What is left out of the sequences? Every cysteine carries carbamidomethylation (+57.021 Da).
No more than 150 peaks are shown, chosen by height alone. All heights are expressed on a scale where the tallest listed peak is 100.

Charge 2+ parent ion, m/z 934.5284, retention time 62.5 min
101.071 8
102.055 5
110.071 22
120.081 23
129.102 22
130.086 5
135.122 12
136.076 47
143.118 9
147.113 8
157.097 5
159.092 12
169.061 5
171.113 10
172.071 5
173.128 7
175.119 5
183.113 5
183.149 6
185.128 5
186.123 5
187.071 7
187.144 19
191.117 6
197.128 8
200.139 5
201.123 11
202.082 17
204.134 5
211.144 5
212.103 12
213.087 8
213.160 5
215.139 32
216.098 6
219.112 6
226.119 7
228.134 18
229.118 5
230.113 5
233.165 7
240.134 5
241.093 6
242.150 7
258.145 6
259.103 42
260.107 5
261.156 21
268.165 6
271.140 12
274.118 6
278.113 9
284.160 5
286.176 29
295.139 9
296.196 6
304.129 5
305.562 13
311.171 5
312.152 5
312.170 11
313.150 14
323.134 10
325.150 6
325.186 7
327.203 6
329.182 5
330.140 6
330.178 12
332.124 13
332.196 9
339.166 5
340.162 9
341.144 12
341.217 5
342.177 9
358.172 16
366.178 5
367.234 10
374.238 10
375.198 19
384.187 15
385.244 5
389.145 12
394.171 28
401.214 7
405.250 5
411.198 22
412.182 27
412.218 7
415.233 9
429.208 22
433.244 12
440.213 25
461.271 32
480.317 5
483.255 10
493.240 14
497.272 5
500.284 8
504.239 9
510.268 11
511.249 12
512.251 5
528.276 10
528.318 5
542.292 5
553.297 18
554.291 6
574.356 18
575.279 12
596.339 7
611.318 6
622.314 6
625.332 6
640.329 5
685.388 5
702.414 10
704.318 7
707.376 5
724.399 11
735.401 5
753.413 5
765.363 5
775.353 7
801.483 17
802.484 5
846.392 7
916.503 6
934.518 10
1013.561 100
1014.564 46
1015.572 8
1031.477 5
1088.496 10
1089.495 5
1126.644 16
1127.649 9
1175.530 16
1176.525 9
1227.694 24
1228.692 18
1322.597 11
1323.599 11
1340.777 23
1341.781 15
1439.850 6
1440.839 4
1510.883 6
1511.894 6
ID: SNGVAVLTIPDVQISLGGK
Probability correct: 0.99
Alternative assignments: none
Mass error: +0.4 ppm
Intensity explained: 49%
Bond coverage: 17 of 18
Species: Mus musculus
Termini: one end was not made by the enzyme
Fragment assignments: y1 = 147.113; y2 = 204.134; y3 = 261.156; y4 = 374.238; y5 = 461.271; y6 = 574.356; y7 = 702.414; y8 = 801.483; y9 = 916.503; y10 = 1013.561; y11 = 1126.644; y12 = 1227.694; y13 = 1340.777; y14 = 1439.850; y15 = 1510.883; b2 = 202.082; b3 = 259.103; b4 = 358.172; b5 = 429.208; b6 = 528.276; y1-18 = 129.102; y1-17 = 130.086; y2-18 = 186.123; y7-17 = 685.388; b3-18 = 241.093; b4-18 = 340.162; b4-17 = 341.144; b5-18 = 411.198; b5-17 = 412.182; b6-18 = 510.268; b6-17 = 511.249; b8-18 = 724.399; a4 = 330.178; a5 = 401.214; a6 = 500.284; internal GVA = 228.134; internal SLG-18 = 240.134; internal SLG = 258.145; internal NGV = 271.140; internal QIS-18 = 311.171; internal PDV = 312.152; internal GVAV = 327.203; internal QIS = 329.182; internal VQI = 341.217; internal NGVA = 342.177; internal AVLT = 385.244; internal PDVQ = 440.213; internal PDVQI = 553.297; internal PDVQIS = 640.329; imm(Q) = 101.071; b3 iso1 = 260.107; b6-17 iso1 = 512.251; y8 iso1 = 802.484; y10 iso1 = 1014.564; y10 iso2 = 1015.572; y11 iso1 = 1127.649; y12 iso1 = 1228.692; y13 iso1 = 1341.781; y15 iso1 = 1511.894

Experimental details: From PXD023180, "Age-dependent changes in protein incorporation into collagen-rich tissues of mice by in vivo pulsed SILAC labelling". Sample species: Mus musculus. Bone/cartilage: DTT/IAA, 4 M GuHCl, trypsin; plasma and cryomilled skin: urea/SDS extraction, methanol/chloroform precipitation, trypsin; C18 SPE. Nano-LC (50 cm EASY-Spray, 60 min gradient) on Orbitrap Fusion Lumos or Q Exactive HF. Conditions of this sample: treatment: pulsed SILAC heavy lysine diet. Digestion: trypsin. Fragmentation was carried out by HCD.